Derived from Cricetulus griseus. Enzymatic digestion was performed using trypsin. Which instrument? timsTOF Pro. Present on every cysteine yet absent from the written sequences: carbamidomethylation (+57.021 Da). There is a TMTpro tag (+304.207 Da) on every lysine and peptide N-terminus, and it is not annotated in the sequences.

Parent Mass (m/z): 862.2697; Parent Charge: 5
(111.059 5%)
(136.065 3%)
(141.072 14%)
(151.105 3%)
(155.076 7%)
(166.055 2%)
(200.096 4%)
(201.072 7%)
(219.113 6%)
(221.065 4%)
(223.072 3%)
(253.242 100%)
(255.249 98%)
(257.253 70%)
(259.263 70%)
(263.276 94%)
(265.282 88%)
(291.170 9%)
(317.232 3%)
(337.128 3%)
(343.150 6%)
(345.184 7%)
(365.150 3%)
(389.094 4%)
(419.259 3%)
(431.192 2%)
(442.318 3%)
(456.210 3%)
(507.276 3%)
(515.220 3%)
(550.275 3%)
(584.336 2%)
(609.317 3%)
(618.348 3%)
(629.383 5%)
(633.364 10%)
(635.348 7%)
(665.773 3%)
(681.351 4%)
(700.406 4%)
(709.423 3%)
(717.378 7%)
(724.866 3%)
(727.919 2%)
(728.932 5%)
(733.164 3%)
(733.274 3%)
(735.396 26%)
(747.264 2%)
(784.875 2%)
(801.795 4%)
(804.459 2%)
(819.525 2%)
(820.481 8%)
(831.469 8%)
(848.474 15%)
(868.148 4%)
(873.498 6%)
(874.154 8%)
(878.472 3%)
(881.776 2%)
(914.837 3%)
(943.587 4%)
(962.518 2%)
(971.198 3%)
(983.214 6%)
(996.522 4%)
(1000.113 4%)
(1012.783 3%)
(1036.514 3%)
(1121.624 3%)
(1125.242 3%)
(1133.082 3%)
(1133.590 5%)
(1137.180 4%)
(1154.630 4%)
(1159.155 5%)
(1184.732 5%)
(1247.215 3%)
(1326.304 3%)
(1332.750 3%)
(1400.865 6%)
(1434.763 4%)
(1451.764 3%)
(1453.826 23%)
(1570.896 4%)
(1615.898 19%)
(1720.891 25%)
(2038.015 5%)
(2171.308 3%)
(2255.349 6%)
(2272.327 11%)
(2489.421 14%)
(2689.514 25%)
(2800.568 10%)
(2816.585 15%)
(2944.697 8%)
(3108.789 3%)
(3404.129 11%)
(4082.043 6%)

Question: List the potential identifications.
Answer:
- NTNTINNGTQQQAQSMTATIKPGDDWKK - 0.99

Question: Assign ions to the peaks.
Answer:
419.259 → b1
442.318 → y2^2
629.383 → y8^3
717.378 → b4-H2O
735.396 → b4
801.795 → y13^3
820.481 → a5
831.469 → b5-NH3
848.474 → b5
873.498 → y15^3
943.587 → y8^2
962.518 → b6
1000.113 → y9^2
1133.590 → b8
1184.732 → y4
1453.826 → y7
2171.308 → y11
2255.349 → y12-NH3
2272.327 → y12
2689.514 → y16
2800.568 → y17-NH3

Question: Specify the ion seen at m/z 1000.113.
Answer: Ion: y9^2. m/z: 1000.113. Corresponds to the last 9 residues (IKPGDDWKK), charge 2+.

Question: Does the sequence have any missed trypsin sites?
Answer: 1, on the C-terminal side of K27.

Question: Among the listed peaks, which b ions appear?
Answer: b1, b4, b5, b6 and b8.

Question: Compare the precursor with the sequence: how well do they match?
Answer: The computed m/z is 862.2697; the error is therefore 0.0 ppm.